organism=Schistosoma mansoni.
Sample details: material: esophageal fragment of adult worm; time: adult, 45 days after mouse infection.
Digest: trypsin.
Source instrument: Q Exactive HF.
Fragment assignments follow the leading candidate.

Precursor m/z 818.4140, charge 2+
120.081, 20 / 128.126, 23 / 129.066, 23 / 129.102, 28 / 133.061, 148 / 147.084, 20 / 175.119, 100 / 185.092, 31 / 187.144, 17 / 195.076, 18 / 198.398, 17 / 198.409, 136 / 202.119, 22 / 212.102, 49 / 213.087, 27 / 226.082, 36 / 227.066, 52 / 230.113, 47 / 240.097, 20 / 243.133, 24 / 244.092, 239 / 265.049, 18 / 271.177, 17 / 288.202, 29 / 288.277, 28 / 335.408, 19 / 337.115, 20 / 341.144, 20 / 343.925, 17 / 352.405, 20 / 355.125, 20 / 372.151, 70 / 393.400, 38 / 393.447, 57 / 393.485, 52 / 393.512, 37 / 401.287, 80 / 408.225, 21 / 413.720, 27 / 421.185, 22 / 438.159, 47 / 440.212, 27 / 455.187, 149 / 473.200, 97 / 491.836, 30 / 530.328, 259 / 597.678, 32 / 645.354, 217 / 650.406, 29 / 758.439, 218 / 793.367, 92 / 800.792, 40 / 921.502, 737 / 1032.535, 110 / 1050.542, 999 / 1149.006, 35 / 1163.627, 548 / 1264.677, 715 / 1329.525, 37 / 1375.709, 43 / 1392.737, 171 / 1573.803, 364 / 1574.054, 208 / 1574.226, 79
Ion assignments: 175.119 -> y1+ +R; 288.202 -> y2+ +L; 401.287 -> y3+ +I; 530.328 -> y4+ +E; 645.354 -> y5+ +D; 758.439 -> y6+ +I; 921.502 -> y7+ +Y; 1050.542 -> y8+ +E; 1163.627 -> y9+ +L; 1264.677 -> y10+ +T; 1392.737 -> y11+ +Q; 244.092 -> b2+ +DQ; 372.151 -> b3+ +Q; 473.200 -> b4+ +T; 271.177 -> y2-NH3+; 1032.535 -> y8-H2O+; 1375.709 -> y11-NH3+; 226.082 -> b2-H2O+; 227.066 -> b2-NH3+; 355.125 -> b3-NH3+; 455.187 -> b4-H2O+; 202.119 -> internal QT-CO; 212.102 -> internal QT-H2O; 230.113 -> internal QT; 243.133 -> internal LE
Leading candidate: DQQTLEYIDEILR (prob. 0.99)
Mass error: -1.1 ppm; Matched intensity: 72%; Backbone bonds with an ion: 11 of 12; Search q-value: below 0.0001; Source protein: Pre-mRNA-splicing factor SYF2 (G4VCS4); Neutral mass: 1634.813 Da; Order not fixed by the main ion series: D1-Q2